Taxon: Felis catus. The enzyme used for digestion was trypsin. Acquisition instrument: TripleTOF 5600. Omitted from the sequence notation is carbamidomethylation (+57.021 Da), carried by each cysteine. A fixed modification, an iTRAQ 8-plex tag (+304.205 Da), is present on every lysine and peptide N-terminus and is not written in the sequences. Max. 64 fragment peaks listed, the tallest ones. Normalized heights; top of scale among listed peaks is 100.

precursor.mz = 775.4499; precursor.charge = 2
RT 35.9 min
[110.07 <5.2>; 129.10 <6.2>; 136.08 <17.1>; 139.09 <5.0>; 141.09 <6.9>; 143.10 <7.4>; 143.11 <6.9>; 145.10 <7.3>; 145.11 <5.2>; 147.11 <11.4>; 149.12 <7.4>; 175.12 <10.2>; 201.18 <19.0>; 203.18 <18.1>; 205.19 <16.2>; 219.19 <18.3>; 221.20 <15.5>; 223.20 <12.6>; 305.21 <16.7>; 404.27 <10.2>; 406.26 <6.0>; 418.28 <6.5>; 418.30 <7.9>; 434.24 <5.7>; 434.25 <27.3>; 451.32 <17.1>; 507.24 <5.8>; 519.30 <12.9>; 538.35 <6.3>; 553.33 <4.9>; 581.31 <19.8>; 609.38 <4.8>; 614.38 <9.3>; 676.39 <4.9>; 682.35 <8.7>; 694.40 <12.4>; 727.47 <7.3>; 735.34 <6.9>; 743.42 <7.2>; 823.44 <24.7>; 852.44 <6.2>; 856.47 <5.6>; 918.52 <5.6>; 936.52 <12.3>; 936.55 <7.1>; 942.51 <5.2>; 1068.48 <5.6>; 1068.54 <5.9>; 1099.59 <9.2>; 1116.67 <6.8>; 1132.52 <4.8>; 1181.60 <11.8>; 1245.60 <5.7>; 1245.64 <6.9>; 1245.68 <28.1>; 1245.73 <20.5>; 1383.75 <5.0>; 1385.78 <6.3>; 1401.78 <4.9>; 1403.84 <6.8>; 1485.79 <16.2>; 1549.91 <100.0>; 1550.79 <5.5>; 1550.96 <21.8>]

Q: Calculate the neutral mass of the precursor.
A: Taking the proton mass 1.00728 off the m/z and then multiplying by 2 gives 1548.885 Da.

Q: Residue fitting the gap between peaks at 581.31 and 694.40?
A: The distance between the peaks is 113.09, which fits the residue mass of leucine or isoleucine (L/I), 113.08.

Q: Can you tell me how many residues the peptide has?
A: A total of 7 residues.

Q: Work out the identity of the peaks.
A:
y_1 451.32
y_2 614.38
y_3 727.47
y_6 1116.67
b_1 434.25
b_2 581.31
b_3 694.40
b_4 823.44
b_5 936.52
b_6 1099.59
b_3-H2O 676.39
b_5-H2O 918.52
a_1 406.26
a_2 553.33
parent 1549.91
imm. Y 136.08
intact tag 305.21

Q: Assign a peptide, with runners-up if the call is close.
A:
#1 EFLEIYK 99%

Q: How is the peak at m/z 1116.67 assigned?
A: The peak at m/z 1116.67 is assigned to y_6, which represents the last 6 residues (FLEIYK), charge 1+.

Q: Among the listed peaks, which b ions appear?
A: b1, b2, b3, b4, b5 and b6.

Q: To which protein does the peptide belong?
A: Fructose-1,6-bisphosphatase 1 (FBP1, A0ABI7WF20), residues 327 to 333.

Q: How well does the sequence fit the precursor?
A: Error in ppm: -10.4 (calculated m/z 775.4579).